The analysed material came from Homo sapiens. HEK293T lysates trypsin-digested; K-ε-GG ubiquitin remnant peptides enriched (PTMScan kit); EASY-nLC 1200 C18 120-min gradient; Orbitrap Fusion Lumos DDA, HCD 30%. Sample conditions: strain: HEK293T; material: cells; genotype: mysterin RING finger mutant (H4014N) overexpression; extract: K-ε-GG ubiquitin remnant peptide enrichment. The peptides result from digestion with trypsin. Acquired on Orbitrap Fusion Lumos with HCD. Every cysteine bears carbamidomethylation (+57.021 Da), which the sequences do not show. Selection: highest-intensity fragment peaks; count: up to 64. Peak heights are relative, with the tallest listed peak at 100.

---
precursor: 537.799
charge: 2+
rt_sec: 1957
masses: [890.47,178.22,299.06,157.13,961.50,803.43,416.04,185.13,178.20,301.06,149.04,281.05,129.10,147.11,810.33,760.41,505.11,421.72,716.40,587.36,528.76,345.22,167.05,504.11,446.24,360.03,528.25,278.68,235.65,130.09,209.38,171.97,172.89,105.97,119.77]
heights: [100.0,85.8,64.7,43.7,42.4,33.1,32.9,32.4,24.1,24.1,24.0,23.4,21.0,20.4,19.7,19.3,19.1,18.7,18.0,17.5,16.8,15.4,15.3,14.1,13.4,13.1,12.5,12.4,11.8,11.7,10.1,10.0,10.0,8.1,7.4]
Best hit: LASSEK(+114.04)GIR
Assignment confidence: 99%
Modified residues: a diglycine remnant of ubiquitin on K6
Matched intensity: 35%
Bonds covered: 6 of 8
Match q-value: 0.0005
From protein: Ribosomal RNA processing protein 1 homolog B (RRP1B, Q14684)
Taxon: Homo sapiens
Peak labels: 157.13 is a2, 185.13 is b2, 345.22 is y3, 587.36 is y4, 716.40 is y5, 803.43 is y6, 890.47 is y7, 961.50 is y8